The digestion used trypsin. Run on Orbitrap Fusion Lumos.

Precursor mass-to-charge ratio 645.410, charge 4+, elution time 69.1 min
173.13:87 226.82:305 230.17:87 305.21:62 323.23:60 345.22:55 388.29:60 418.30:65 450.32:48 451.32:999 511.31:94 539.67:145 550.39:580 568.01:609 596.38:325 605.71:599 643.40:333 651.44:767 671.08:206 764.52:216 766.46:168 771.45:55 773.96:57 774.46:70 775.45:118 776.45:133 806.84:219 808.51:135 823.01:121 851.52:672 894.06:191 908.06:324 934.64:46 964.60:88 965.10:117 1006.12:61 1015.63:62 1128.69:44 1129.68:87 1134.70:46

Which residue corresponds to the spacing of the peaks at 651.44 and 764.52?
For a gap of 113.08, the match is leucine or isoleucine (L/I), with residue mass 113.08.

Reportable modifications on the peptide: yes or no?
Yes, it has a TMTpro tag on the N-terminus, a TMTpro tag on K5 and a TMTpro tag on K16.

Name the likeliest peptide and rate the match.
[TMTpro]-LRDAK[TMTpro]PQGGIGLLTVK[TMTpro], 0.99

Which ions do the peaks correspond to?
{"whole tag": 305.21, "b3++": 345.22, "b1+": 418.30, "y1+": 451.32, "b9+++": 511.31, "y2+": 550.39, "b11+++": 568.01, "b12+++": 605.71, "b13+++": 643.40, "y3+": 651.44, "y4+": 764.52, "b9++": 766.46, "b10++": 823.01, "b11++": 851.52, "b12++": 908.06, "b13++": 964.60, "b13++ isotope": 965.10, "b14-H2O++": 1006.12}

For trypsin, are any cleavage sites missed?
1 found, after R2.

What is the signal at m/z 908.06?
m/z 908.06 is identified as b12++, representing the first 12 residues (LRDAKPQGGIGL), charge 2+.